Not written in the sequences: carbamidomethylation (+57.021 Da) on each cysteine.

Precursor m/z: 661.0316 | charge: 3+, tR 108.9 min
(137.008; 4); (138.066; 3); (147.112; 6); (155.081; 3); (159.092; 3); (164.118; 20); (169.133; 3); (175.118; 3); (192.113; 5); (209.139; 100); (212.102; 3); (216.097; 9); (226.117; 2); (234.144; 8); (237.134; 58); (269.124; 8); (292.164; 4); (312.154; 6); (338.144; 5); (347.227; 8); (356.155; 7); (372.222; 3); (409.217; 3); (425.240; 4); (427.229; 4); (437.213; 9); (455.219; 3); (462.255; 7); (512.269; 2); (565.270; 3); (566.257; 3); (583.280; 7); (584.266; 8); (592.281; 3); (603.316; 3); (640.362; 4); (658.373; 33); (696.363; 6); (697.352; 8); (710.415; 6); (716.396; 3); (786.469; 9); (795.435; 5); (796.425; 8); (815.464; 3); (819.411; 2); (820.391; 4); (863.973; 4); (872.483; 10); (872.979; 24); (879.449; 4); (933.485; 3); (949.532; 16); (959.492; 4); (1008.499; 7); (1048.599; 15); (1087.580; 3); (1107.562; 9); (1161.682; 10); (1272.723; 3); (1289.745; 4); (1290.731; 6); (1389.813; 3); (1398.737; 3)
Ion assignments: 147.112 -> y1 +K; 234.144 -> y2 +S; 347.227 -> y3 +L; 462.255 -> y4 +D; 658.373 -> y6 +PV; 786.469 -> y7 +K; 949.532 -> y8 +Y; 1048.599 -> y9 +V; 1161.682 -> y10 +I; 1290.731 -> y11 +Q(deam); 872.979 -> y17++; 237.134 -> b2 +HV; 592.281 -> b7; 820.391 -> b9 +VQ(deam); 933.485 -> b10 +I; 640.362 -> y6-H2O; 1272.723 -> y11-H2O; 863.973 -> y17-H2O++; 209.139 -> a2; 155.081 -> int. PG; 212.102 -> int. PGG; 269.124 -> int. PGGG; 292.164 -> int. YK; 312.154 -> int. PVD; 356.155 -> int. PGGGS; 425.240 -> int. PVDL; 512.269 -> int. PVDLS
Ranked matches:
* HVPGGGSVQ(deam)IVYKPVDLSK 85%
* HVPGGGSVQIVYKPVDLSK selected as M+1 10%
Deamidation and a 13C precursor both add about 1 Da.
Chemical formula: C90H145N23O27 | Calculated monoisotopic mass: 1980.0680 Da | Explained intensity: 65% | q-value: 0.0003 | Residues whose order the peaks leave open: H1-V2, P3-S7, P14-V15

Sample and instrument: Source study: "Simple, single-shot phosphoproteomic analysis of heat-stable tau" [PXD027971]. Species listed for the study: Macaca mulatta and Rattus norvegicus. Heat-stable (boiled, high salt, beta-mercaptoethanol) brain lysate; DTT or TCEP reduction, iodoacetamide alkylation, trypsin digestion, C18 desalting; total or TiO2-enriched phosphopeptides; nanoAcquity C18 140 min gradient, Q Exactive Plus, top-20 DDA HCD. Digestion: trypsin.